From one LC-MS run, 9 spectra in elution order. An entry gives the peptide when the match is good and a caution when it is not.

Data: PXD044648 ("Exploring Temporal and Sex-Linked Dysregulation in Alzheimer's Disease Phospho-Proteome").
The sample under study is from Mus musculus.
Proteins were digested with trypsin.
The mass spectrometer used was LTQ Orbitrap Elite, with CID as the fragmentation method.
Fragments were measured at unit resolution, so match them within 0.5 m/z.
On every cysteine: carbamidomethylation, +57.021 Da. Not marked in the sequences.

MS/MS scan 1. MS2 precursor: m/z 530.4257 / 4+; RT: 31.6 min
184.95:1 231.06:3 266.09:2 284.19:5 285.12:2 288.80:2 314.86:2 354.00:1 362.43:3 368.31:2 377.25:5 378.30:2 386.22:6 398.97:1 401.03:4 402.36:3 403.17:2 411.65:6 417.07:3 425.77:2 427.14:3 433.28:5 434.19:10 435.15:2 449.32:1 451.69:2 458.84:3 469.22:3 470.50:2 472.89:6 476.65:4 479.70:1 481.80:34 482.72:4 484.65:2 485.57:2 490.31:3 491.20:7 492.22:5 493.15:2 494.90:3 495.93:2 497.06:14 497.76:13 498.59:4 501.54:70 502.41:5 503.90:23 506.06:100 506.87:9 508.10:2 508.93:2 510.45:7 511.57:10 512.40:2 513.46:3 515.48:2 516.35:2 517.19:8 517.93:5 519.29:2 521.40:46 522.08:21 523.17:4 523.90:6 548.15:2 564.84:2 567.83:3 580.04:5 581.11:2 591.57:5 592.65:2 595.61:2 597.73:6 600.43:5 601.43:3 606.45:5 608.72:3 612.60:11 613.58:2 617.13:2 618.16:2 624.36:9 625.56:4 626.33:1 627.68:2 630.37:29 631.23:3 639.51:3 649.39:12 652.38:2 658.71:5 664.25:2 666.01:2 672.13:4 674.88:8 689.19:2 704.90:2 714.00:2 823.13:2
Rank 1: DDS[Phospho]HSAEDS[Phospho]EDEKDDHK (0.65); alternatively DDSHS[Phospho]AEDS[Phospho]EDEKDDHK (0.30)
The site of the modification is ambiguous.
Marked peaks, assuming the first: 231.06 -> b2; 284.19 -> y2; 497.06 -> y4-NH3; 503.90 -> b9-H3PO4++; 506.06 -> parent-H3PO4++++; 517.19 -> b4-H2O; 612.60 -> b15+++; 624.36 -> y5-H2O or y15-H2O+++; 630.37 -> y15+++; 649.39 -> y10++; 674.88 -> b11++

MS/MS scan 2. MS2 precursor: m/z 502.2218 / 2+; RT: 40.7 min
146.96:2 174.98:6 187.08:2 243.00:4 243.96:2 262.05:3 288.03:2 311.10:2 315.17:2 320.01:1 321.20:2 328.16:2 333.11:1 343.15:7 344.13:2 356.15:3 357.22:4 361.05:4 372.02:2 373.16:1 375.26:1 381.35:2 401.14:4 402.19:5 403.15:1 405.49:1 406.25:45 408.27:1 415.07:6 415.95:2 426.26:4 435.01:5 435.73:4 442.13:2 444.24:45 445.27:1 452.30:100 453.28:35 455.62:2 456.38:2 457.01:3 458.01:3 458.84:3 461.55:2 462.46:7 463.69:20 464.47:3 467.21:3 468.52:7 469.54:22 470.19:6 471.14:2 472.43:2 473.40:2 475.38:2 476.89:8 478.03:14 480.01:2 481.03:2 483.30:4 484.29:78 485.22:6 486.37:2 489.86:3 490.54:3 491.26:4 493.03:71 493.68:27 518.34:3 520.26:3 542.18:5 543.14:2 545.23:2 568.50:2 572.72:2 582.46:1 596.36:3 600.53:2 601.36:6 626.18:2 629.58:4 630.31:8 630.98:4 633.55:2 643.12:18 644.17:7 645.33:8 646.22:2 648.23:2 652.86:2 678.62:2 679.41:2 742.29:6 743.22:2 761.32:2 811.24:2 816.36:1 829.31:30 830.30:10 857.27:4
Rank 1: SSSVTS[Phospho]IDK (0.90); alternatively SSSVT[Phospho]SIDK (0.05)
The site of the modification is ambiguous.
Marked peaks, assuming the first: 174.98 -> b2; 343.15 -> b4-H2O; 357.22 -> y3-H2O; 361.05 -> b4; 406.25 -> y7-H2O++; 444.24 -> y4-H3PO4; 445.27 -> y4-H3PO4 13C; 493.03 -> parent-H2O++; 542.18 -> y4; 543.14 -> y4 13C; 545.23 -> y5-H3PO4; 626.18 -> y5-NH3; 643.12 -> y5; 644.17 -> y5 13C; 829.31 -> y7; 830.30 -> y7 13C; 857.27 -> b8

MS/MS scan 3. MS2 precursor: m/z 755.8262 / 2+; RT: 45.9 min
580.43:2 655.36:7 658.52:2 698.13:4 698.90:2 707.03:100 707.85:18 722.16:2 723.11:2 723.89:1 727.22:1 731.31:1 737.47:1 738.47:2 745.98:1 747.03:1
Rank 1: ALS[Phospho]FDNRGEEHR (0.60); alternatively none of these (0.40)
Marked peaks: 707.03 -> parent-H3PO4++

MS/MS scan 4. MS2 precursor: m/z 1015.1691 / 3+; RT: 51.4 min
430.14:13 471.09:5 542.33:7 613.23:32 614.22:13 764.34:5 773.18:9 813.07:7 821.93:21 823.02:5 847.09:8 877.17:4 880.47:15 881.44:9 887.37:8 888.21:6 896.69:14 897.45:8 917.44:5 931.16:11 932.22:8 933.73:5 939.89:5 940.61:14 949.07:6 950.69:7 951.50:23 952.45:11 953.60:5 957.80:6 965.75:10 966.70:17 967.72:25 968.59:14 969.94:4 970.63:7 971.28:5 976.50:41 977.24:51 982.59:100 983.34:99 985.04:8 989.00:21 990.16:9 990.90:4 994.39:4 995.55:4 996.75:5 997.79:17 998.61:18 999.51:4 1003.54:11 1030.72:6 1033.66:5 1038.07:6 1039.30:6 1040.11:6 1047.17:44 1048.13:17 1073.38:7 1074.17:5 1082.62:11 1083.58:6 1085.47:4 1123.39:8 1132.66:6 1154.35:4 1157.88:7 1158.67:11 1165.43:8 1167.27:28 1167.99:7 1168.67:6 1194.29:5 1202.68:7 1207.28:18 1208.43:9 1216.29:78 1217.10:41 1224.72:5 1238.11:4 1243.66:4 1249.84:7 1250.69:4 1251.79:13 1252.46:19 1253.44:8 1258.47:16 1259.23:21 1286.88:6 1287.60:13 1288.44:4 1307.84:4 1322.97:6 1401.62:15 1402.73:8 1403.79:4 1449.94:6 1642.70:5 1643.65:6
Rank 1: KAEAAAAPAVAPGPAQPGHVSPTPATTS[Phospho]PGEK (0.55); alternatively KAEAAAAPAVAPGPAQPGHVS[Phospho]PTPATTSPGEK (0.20); alternatively KAEAAAAPAVAPGPAQPGHVSPT[Phospho]PATTSPGEK (0.10); alternatively KAEAAAAPAVAPGPAQPGHVSPTPAT[Phospho]TSPGEK (0.05)
The site of the modification is ambiguous.
Marked peaks, assuming the first: 430.14 -> y4; 471.09 -> b5; 542.33 -> b6; 613.23 -> b7; 614.22 -> b7 13C; 821.93 -> y16++; 847.09 -> b19++; 880.47 -> b10; 881.44 -> b10 13C; 887.37 -> b20-H2O++; 896.69 -> b20++; 931.16 -> b21-H2O++; 951.50 -> b11; 952.45 -> b11 13C; 966.70 -> b31+++ or y31-H2O+++; 969.94 -> y19++; 982.59 -> parent-H3PO4+++; 989.00 -> b22++; 998.61 -> y20++; 1033.66 -> y22-H3PO4++; 1047.17 -> y21++; 1082.62 -> y22++; 1154.35 -> y12-H3PO4; 1158.67 -> y24-H2O++; 1165.43 -> y11; 1167.27 -> y25-H3PO4++ or y24++; 1216.29 -> y25++; 1238.11 -> y27-H3PO4++; 1251.79 -> y26++; 1252.46 -> y12; 1253.44 -> y12 13C; 1258.47 -> b28-H3PO4++; 1287.60 -> y27++; 1401.62 -> b16; 1402.73 -> b16 13C; 1642.70 -> y16

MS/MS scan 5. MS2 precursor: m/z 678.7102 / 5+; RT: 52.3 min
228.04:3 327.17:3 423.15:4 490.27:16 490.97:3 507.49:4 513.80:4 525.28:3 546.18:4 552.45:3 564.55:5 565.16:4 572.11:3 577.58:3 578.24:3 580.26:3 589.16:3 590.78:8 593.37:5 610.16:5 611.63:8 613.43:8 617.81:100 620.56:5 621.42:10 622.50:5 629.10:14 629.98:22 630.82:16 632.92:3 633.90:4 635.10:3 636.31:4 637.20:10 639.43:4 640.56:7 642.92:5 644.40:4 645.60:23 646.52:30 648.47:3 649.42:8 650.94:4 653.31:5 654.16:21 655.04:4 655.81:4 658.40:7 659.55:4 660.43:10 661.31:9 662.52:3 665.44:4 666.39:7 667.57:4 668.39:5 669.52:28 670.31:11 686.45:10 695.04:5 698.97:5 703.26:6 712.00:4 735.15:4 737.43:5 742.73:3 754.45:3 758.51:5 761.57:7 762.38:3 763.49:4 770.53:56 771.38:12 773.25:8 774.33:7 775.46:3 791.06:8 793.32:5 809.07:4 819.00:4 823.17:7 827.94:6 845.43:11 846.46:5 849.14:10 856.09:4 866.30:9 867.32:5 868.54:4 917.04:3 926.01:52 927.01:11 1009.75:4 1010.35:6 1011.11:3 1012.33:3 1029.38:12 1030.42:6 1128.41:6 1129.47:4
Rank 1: ASAPRPPPAPADGADPAPVEESEARPDGEGS[Phospho]PSK (0.70); alternatively ASAPRPPPAPADGADPAPVEES[Phospho]EARPDGEGSPSK (0.15); alternatively ASAPRPPPAPADGADPAPVEESEARPDGEGSPS[Phospho]K (0.15)
The site of the modification is ambiguous.
Marked peaks, assuming the first: 327.17 -> b4; 580.26 -> b6; 617.81 -> y17+++; 629.10 -> b14++; 649.42 -> a7; 660.43 -> b7-NH3; 686.45 -> b15++; 770.53 -> b17++; 845.43 -> b9; 846.46 -> b9 13C; 849.14 -> y25+++; 926.01 -> y17++

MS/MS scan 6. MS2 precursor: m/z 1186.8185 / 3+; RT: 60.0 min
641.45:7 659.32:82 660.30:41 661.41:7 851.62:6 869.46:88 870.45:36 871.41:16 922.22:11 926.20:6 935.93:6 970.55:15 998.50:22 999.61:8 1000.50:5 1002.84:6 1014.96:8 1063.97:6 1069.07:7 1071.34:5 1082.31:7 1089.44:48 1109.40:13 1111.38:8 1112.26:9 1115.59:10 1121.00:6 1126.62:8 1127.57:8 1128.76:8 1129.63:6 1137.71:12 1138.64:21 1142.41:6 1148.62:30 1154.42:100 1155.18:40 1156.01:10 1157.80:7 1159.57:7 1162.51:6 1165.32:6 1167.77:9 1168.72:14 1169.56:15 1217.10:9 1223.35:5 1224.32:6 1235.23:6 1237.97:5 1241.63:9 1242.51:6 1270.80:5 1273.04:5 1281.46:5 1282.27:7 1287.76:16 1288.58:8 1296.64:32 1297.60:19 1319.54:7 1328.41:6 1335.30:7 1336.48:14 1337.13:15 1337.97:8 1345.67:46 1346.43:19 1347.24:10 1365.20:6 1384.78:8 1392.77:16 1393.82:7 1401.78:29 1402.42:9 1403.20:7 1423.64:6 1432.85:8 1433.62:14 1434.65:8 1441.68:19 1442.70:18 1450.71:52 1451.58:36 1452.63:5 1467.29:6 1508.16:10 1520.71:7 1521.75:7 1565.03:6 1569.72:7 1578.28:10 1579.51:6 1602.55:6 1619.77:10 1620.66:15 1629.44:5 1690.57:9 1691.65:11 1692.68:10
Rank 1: SQSELDDQHDYDSVAS[Phospho]DEDTDQEPLPSAGATR (0.75); alternatively SQSELDDQHDYDSVASDEDT[Phospho]DQEPLPSAGATR (0.15); alternatively SQSELDDQHDYDS[Phospho]VASDEDTDQEPLPSAGATR (0.05)
The site of the modification is ambiguous.
Marked peaks, assuming the first: 659.32 -> y7; 869.46 -> y9; 870.45 -> y9 13C; 970.55 -> y18++; 998.50 -> y10; 999.61 -> y10 13C; 1002.84 -> b18-H3PO4++; 1121.00 -> y21++; 1126.62 -> y11; 1154.42 -> parent-H3PO4+++; 1159.57 -> b20++; 1217.10 -> b21++; 1241.63 -> y12; 1242.51 -> y12 13C; 1296.64 -> b23-H3PO4++; 1328.41 -> y24++; 1336.48 -> b23-H2O++; 1345.67 -> b23++; 1392.77 -> y25++; 1401.78 -> b25-H3PO4++; 1433.62 -> b12; 1434.65 -> b12 13C; 1450.71 -> b25++; 1578.28 -> b28++; 1602.55 -> b14-NH3; 1619.77 -> b14 or y29-H2O++; 1690.57 -> b15; 1691.65 -> b15 13C

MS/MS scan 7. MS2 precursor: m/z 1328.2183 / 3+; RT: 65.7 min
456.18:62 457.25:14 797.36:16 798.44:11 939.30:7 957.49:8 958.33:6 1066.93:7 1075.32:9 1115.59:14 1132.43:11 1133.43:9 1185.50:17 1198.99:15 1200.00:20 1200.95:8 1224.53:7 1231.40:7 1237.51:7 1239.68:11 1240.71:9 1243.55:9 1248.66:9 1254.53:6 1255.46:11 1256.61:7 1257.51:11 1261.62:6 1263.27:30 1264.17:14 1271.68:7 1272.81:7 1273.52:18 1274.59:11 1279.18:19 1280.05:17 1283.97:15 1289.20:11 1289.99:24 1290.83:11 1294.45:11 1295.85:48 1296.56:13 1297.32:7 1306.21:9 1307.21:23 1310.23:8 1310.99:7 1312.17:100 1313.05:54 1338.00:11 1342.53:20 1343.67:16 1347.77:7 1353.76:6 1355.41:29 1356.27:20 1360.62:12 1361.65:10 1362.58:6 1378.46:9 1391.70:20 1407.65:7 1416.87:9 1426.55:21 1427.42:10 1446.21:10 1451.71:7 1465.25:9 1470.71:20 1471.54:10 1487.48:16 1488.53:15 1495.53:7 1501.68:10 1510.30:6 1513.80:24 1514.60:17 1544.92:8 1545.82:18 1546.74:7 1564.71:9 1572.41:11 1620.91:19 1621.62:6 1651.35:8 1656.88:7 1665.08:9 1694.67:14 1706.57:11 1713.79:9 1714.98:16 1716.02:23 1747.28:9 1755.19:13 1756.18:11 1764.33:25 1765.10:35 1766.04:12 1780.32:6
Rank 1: VVETQWDVSSAASPES[Phospho]PEECARPEEPAS[Phospho]PEDPPSR (0.99)
Marked peaks: 456.18 -> y4; 457.25 -> y4 13C; 797.36 -> y7; 957.49 -> b8; 958.33 -> b8 13C; 1115.59 -> y19++; 1132.43 -> y10; 1133.43 -> y10 13C; 1185.50 -> b11-NH3 or y31+++; 1198.99 -> y20++; 1239.68 -> b22-H2O++; 1243.55 -> y11-H2O; 1248.66 -> b22++; 1254.53 -> y21-H2O++; 1261.62 -> y11; 1263.27 -> y22-H3PO4++ or y21++; 1273.52 -> b12; 1274.59 -> b12 13C; 1295.85 -> parent-H3PO4+++; 1312.17 -> y22++; 1342.53 -> b13-H2O or y24-H3PO4++; 1355.41 -> y23++; 1360.62 -> b13; 1426.55 -> y25++ or b25++; 1487.48 -> y13; 1488.53 -> y13 13C; 1510.30 -> b27++; 1513.80 -> y27++; 1544.92 -> b28-H3PO4++; 1545.82 -> y14-H3PO4; 1546.74 -> y14-H3PO4 13C; 1620.91 -> y29++; 1706.57 -> b30++; 1713.79 -> y30++; 1764.33 -> b31++

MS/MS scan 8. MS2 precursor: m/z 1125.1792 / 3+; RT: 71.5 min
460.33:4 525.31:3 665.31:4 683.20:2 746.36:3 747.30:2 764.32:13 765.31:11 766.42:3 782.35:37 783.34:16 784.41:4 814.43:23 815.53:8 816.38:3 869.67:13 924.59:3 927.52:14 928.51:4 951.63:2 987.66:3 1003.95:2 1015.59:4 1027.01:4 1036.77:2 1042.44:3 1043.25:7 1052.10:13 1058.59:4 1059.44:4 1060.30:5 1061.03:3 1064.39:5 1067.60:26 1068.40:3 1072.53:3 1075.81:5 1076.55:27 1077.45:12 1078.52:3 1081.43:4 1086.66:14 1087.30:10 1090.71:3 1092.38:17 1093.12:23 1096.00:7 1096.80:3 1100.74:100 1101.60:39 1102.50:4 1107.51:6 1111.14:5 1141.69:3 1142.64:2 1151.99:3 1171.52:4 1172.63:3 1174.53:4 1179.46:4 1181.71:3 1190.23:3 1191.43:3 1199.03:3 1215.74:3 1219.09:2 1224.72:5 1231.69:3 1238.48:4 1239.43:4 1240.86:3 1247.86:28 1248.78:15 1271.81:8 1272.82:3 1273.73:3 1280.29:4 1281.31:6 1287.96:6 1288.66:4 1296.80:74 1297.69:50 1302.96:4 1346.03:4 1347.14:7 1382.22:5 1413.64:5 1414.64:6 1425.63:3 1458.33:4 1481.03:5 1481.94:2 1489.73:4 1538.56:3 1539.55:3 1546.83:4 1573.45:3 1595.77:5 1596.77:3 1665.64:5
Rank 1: SPPDQSAVPNT[Phospho]PPST[Phospho]PVKLEEDLPQEPTSR (0.60); alternatively SPPDQSAVPNT[Phospho]PPS[Phospho]TPVKLEEDLPQEPTSR (0.30); alternatively SPPDQSAVPNTPPS[Phospho]T[Phospho]PVKLEEDLPQEPTSR (0.10)
The site of the modification is ambiguous.
Marked peaks, assuming the first: 460.33 -> y4; 525.31 -> b5; 665.31 -> b7-H2O; 683.20 -> b7; 764.32 -> b8-H2O; 782.35 -> b8; 783.34 -> b8 13C; 814.43 -> y7; 815.53 -> y7 13C; 869.67 -> y15++; 927.52 -> y8; 928.51 -> y8 13C; 1042.44 -> y9; 1052.10 -> y18++; 1076.55 -> b11-H3PO4; 1077.45 -> b11-H3PO4 13C; 1100.74 -> y19++; 1171.52 -> y10; 1174.53 -> b11; 1231.69 -> b23-H3PO4++; 1247.86 -> y22-H3PO4++ or y21++; 1271.81 -> b23-H2O++ or b12; 1280.29 -> b24-H3PO4++; 1296.80 -> y22++; 1413.64 -> y12

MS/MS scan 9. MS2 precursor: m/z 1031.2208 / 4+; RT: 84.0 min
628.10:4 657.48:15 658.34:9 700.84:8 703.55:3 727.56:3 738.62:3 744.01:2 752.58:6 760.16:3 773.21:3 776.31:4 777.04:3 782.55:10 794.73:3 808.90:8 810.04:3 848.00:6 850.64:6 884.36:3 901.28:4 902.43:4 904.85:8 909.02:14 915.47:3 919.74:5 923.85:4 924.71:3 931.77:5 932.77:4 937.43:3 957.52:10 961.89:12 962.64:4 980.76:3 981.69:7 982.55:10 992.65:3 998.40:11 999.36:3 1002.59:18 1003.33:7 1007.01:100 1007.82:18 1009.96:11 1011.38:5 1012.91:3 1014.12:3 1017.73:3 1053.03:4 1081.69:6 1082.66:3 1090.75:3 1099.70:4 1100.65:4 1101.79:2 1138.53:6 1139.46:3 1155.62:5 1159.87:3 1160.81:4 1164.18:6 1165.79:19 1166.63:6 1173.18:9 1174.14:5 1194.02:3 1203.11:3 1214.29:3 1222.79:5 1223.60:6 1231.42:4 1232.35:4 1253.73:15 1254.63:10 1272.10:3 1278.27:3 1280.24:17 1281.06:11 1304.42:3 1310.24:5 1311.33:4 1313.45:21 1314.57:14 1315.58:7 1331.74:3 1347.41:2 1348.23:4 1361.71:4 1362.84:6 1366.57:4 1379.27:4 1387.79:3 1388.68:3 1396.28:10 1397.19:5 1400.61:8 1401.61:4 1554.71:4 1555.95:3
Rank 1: [Gln->pyro-Glu]-QS[Phospho]PDHPTLGASVLHITENGPTEVDYSPSDIQDSSLSHK (0.85); alternatively [Gln->pyro-Glu]-QSPDHPTLGAS[Phospho]VLHITENGPTEVDYSPSDIQDSSLSHK (0.05)
The site of the modification is ambiguous.
Marked peaks, assuming the first: 628.10 -> b5; 657.48 -> y12++; 700.84 -> y13++; 782.55 -> y14++ or b22+++; 808.90 -> b15++; 957.52 -> y26+++; 1007.01 -> parent-H3PO4++++; 1165.79 -> y33+++; 1173.18 -> b22++; 1253.73 -> y23++; 1280.24 -> b24++; 1313.45 -> y12; 1314.57 -> y12 13C; 1366.57 -> b13; 1396.28 -> b26-H2O++; 1400.61 -> y13; 1401.61 -> y13 13C